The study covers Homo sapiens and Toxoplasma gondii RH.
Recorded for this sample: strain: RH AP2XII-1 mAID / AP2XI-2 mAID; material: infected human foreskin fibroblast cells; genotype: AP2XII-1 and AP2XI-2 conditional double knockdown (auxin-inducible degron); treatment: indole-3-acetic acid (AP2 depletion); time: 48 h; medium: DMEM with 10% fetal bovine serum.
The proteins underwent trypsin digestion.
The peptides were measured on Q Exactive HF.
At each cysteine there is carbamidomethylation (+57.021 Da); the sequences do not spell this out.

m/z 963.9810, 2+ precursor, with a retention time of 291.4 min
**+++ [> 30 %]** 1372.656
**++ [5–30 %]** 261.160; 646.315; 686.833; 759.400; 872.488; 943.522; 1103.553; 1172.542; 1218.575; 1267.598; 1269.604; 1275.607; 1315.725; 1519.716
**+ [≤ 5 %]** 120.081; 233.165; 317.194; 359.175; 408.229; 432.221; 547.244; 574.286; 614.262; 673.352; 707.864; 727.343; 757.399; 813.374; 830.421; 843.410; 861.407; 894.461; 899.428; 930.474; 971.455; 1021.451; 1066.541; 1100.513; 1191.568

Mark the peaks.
[(317.194, "y3"), (432.221, "y4"), (547.244, "y5"), (646.315, "y6"), (759.400, "y7"), (872.488, "y8"), (943.522, "y9"), (1103.553, "y10"), (1218.575, "y11"), (1275.607, "y12"), (1372.656, "y13"), (686.833, "y13++"), (1519.716, "y14"), (261.160, "b2"), (408.229, "b3"), (233.165, "a2"), (614.262, "int. PGDCAL"), (120.081, "Imm-F")]

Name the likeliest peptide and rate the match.
FLFFPGDCALLVDDAAR
Estimated probability: 99%